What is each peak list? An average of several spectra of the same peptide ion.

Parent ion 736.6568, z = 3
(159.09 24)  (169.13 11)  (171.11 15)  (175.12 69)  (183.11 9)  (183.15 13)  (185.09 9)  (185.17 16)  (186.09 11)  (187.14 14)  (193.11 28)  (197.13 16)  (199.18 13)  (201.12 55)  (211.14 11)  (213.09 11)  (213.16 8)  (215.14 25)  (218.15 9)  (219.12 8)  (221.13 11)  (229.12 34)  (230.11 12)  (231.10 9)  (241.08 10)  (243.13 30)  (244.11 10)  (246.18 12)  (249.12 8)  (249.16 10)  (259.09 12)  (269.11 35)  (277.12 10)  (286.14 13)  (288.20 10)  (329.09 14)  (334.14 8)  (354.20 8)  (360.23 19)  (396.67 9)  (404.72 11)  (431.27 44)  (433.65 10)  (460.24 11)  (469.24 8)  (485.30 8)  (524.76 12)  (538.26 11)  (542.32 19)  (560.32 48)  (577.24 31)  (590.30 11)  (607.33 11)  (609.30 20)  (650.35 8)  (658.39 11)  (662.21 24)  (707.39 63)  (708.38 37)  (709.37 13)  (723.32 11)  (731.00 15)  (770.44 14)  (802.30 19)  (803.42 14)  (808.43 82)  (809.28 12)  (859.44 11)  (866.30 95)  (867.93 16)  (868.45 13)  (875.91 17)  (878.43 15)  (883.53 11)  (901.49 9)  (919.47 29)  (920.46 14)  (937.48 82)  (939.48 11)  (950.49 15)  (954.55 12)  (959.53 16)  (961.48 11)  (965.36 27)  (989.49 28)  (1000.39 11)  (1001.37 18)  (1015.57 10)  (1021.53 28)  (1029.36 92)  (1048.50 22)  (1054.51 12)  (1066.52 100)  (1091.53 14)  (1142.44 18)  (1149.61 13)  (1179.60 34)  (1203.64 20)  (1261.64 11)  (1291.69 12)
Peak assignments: y_1 at 175.12; ET-H2O internal at 213.09; LE-CO internal at 215.14; TF-CO internal at 221.13; ET internal at 231.10; EE-H2O internal at 241.08; LE internal at 243.13; TF internal at 249.12; EE internal at 259.09; b_2 at 269.11; FE internal at 277.12; y_6^2+ at 354.20; y_3 at 360.23; y_7^2+ at 404.72; y_4 at 431.27; b_7^2+ at 433.65; y_8-H2O^2+ at 460.24; y_8^2+ at 469.24; y_9-H2O^2+ at 524.76; y_5 at 560.32; y_10^2+ at 590.30; b_5 at 662.21; y_6 at 707.39; y_6 isotope at 708.38; y_6 2nd isotope at 709.37; b_7-CH4SO at 802.30; y_7 at 808.43; b_6 at 809.28; b_7 at 866.30; y_8-H2O at 919.47; y_8-NH3 at 920.46; y_8 at 937.48; b_8-CH4SO at 965.36; a_8 at 1001.37; b_8 at 1029.36; y_9-H2O at 1048.50; y_9 at 1066.52; b_9 at 1142.44; y_10 at 1179.60
Proposed sequence: HMMM[+15.9949]DFGYLEETFEAGKR - toss-up, 55% or HMM[+15.9949]MDFGYLEETFEAGKR - toss-up, 40%
Protein's organism: Escherichia coli

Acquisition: The material is from Escherichia coli. The peptide ions were fragmented by HCD.